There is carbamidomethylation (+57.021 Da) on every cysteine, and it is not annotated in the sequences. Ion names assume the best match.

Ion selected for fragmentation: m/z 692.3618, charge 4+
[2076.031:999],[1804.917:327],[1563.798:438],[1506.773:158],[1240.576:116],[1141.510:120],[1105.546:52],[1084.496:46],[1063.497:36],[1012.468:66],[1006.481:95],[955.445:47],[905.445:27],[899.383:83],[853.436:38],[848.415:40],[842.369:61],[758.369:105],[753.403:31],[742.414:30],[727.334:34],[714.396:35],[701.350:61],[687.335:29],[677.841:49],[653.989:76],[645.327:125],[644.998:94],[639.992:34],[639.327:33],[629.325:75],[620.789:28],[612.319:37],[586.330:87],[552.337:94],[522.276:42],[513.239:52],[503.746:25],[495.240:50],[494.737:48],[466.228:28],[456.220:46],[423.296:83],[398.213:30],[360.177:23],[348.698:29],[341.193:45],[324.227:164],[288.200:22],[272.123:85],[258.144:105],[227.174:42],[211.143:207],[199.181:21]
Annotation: 758.369 is b_6; 1006.481 is b_8; 495.240 is b_8-NH3++; 494.737 is b_8-H2O++; 341.193 is y_3; 1063.497 is b_9; 639.327 is y_12-H2O++; 753.403 is y_14++; 905.445 is b_7; 503.746 is b_8++
First choice: SK[+114.0429]GEELFTGVVPILVELDGDVNGHK, 25%
Neutral mass: 2765.418 Da

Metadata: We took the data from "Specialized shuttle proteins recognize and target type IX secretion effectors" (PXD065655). Species: Flavobacterium johnsoniae. Recorded for this sample: strain: CJ1827 (streptomycin-resistant derivative of ATCC 17061); material: cell lysate; medium: Casitone Yeast Extract (CYE); extract: anti-GFP co-immunoprecipitation after DSSO cross-linking. Protein cleavage by trypsin. Instrument: Q Exactive Plus. These are deconvoluted peaks, so an ion of higher charge, the precursor included, can appear at its 1+ m/z.